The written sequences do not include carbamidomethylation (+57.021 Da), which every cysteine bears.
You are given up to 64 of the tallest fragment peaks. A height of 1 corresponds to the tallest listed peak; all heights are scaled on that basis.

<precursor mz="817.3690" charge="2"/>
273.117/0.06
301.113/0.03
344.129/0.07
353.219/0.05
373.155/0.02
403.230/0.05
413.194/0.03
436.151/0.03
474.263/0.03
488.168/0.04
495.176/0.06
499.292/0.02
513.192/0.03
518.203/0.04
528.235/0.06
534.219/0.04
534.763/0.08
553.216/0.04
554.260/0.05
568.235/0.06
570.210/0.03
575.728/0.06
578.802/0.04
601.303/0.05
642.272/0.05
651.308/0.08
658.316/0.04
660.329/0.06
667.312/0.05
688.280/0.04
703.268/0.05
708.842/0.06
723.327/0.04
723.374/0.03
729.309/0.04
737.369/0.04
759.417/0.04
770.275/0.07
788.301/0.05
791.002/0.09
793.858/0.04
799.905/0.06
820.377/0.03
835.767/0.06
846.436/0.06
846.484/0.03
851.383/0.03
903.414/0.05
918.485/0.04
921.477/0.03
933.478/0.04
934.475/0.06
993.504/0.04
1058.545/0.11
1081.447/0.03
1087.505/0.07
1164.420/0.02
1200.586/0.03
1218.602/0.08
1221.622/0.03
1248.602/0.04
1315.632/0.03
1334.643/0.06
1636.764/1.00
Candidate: GDQDPMGSSSFQHLK
Conf.: 0.80
Measured neutral mass: 1632.723 Da
Peak identities: 273.12 = a_3; 301.11 = b_3; 495.18 = b_5-H2O; 513.19 = b_5; 658.32 = y_12-H2O++; 667.31 = y_12++; 759.42 = y_6; 770.28 = b_8-H2O; 788.30 = b_8; 846.44 = y_7; 933.48 = y_8; 1200.59 = y_11-H2O; 1218.60 = y_11; 1315.63 = y_12-H2O

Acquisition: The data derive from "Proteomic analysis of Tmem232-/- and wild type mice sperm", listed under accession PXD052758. Biological source: Mus musculus. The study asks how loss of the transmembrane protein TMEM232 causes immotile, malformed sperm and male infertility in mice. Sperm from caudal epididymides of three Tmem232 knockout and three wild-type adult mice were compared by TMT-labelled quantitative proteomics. The sample: material: sperm from caudal epididymis; time: 8 weeks old; multiplexed genotypes: Tmem232 knockout and wild type. Enzyme used for proteolysis: trypsin. The spectra were recorded on timsTOF Pro. Where isotope peaks gave a fragment's charge, it was converted to its singly charged m/z.